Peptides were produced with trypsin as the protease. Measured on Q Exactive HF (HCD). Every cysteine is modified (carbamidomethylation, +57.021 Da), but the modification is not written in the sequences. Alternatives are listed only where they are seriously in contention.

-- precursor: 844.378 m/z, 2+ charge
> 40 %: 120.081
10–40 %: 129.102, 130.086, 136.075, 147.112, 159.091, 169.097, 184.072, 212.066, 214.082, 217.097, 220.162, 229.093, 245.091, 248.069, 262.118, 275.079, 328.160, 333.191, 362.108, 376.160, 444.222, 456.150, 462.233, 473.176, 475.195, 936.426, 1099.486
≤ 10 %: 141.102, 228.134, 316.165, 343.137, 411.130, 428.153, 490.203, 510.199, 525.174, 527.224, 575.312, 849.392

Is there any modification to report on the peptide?
The answer is no.

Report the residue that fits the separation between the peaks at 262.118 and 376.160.
Here the gap is 114.042, a match for asparagine (N) with its residue mass of 114.043.

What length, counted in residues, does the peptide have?
A total of 13 residues.

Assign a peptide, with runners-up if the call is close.
FNNNVYSCNIEWK [99%]

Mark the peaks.
120.081 Imm-F
129.102 y1-H2O
130.086 y1-NH3
136.075 Imm-Y
147.112 y1
159.091 Imm-W
228.134 int NI
229.093 int NN
245.091 b2-NH3
248.069 int SC
262.118 b2
275.079 int CN
316.165 y2-NH3
328.160 int NNV
333.191 y2
343.137 int NNN
376.160 b3
411.130 int YSC
444.222 y3-H2O
462.233 y3
473.176 b4-NH3
475.195 int SCNI
490.203 b4
510.199 int VYSC
525.174 int YSCN
575.312 y4
849.392 y6
936.426 y7
1099.486 y8

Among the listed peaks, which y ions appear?
y1, y2, y3, y4, y6, y7 and y8.

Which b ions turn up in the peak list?
b2, b3 and b4.

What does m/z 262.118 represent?
The ion b2 gives the peak at m/z 262.118; it corresponds to the first 2 residues (FN), charge 1+.

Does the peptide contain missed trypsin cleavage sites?
No missed sites.